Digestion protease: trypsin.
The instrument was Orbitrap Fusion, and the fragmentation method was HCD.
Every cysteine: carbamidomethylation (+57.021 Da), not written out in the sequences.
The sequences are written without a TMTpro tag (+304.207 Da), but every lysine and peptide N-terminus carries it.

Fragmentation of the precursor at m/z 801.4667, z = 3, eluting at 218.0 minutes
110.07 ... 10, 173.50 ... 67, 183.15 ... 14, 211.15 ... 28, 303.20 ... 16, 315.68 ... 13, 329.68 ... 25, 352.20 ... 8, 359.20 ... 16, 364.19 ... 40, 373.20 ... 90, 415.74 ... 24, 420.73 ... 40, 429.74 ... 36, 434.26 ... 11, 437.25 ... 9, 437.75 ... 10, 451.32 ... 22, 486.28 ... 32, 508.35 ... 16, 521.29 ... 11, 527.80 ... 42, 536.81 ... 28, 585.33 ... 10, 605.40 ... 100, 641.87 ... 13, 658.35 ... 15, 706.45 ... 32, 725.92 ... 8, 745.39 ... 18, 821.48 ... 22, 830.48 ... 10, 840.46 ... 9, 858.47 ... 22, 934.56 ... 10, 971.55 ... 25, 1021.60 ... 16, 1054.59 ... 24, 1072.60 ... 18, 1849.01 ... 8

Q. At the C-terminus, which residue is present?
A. Residue: lysine (K).

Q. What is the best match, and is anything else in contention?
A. ESHSILTPLVSLDTPGK
Posterior probability: 99%

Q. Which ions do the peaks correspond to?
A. 451.32 y1, 508.35 y2, 605.40 y3, 303.20 y3^2+, 706.45 y4, 821.48 y5, 934.56 y6, 1021.60 y7, 434.26 b1, 521.29 b2, 658.35 b3, 329.68 b3^2+, 745.39 b4, 373.20 b4^2+, 858.47 b5, 429.74 b5^2+, 971.55 b6, 486.28 b6^2+, 1072.60 b7, 536.81 b7^2+, 585.33 b8^2+, 641.87 b9^2+, 364.19 b4-18^2+, 840.46 b5-18, 420.73 b5-18^2+, 1054.59 b7-18, 527.80 b7-18^2+, 725.92 b11-18^2+, 830.48 a5, 183.15 internal PL-28, 211.15 internal PL, 110.07 imm(H)

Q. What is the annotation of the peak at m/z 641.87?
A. The annotation at m/z 641.87 is b9^2+, which stands for the first 9 residues (ESHSILTPL), charge 2+.

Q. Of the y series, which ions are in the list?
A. y1, y2, y3, y4, y5, y6 and y7.

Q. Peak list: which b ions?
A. b1, b2, b3, b4, b5, b6, b7, b8 and b9.